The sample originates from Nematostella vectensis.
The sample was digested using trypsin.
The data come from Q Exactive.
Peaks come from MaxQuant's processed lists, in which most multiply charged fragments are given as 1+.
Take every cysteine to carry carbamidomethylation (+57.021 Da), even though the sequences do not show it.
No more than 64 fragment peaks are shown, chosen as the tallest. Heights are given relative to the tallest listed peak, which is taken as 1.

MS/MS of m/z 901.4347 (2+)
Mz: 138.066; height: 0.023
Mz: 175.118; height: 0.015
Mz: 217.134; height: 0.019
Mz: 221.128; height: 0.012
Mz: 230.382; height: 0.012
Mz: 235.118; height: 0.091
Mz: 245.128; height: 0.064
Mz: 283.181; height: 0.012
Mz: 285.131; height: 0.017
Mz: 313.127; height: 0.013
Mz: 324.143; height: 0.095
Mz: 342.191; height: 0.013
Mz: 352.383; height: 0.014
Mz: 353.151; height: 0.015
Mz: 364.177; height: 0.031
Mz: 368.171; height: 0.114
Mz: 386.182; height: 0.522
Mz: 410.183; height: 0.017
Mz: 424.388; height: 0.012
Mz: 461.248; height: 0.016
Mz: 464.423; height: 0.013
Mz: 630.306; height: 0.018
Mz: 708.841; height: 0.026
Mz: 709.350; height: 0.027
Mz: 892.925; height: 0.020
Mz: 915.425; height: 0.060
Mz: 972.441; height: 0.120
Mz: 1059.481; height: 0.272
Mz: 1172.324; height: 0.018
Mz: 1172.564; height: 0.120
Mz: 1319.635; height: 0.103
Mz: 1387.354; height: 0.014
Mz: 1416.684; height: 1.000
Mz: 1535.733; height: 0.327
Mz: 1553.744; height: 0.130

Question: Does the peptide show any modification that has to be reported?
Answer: Modifications to report: none.

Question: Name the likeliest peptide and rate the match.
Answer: TFHPFISGPNNETANR
Est. probability: 0.99
Other possibilities: none in contention

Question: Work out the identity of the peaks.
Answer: 175.118 y1 | 461.248 y4 | 915.425 y8 | 972.441 y9 | 1059.481 y10 | 1172.564 y11 | 1319.635 y12 | 1416.684 y13 | 708.841 y13 2+ | 1553.744 y14 | 386.182 b3 | 630.306 b5 | 1535.733 y14-H2O | 368.171 b3-H2O | 221.128 a2 | 892.925 parent-NH3 2+ | 217.134 internal PF-CO | 235.118 internal HP | 245.128 internal PF

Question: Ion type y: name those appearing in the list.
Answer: y1, y4, y8, y9, y10, y11, y12, y13 and y14.

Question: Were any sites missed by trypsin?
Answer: Missed cleavages: none.